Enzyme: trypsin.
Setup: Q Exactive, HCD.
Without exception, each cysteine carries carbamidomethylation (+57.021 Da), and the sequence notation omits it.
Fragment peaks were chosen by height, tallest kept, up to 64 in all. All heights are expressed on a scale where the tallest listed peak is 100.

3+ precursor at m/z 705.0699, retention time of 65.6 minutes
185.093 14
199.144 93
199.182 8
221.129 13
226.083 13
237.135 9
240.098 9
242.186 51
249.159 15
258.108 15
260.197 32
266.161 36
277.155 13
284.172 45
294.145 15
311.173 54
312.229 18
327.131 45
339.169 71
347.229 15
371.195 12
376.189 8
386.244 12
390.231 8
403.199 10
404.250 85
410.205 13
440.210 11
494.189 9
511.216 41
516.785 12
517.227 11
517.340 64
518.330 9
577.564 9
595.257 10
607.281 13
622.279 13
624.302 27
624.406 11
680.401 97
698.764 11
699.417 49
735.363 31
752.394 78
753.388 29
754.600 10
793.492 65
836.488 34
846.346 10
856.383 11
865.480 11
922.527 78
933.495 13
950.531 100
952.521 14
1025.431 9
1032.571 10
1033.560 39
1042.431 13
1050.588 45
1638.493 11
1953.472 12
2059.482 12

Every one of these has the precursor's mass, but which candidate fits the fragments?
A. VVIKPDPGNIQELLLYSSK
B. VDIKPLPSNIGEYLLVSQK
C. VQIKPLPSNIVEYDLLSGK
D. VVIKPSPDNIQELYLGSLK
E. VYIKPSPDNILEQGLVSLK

(D)
How many b and y ions does each candidate match? 3 for A, 0 for B, 2 for C, 13 for D and 2 for E.

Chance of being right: 99%
Peaks accounted for:
| m/z | ion |
|---|---|
| 185.093 | internal PS |
| 199.144 | b2 |
| 240.098 | internal QE-H2O |
| 242.186 | y2-H2O |
| 249.159 | internal LY-CO |
| 258.108 | internal QE |
| 260.197 | y2 |
| 277.155 | internal LY |
| 312.229 | b3 |
| 327.131 | internal PDN |
| 347.229 | y3 |
| 371.195 | internal IQE |
| 386.244 | y4-H2O |
| 404.250 | y4 |
| 511.216 | internal PSPDN |
| 516.785 | y9-H2O^2 |
| 517.340 | y5 |
| 624.302 | internal PSPDNI |
| 624.406 | b6 |
| 680.401 | y6 |
| 793.492 | y7 |
| 836.488 | b8 |
| 922.527 | y8 |
| 933.495 | b9-NH3 |
| 950.531 | b9 |
| 1032.571 | y9-H2O |
| 1033.560 | y9-NH3 |
| 1050.588 | y9 |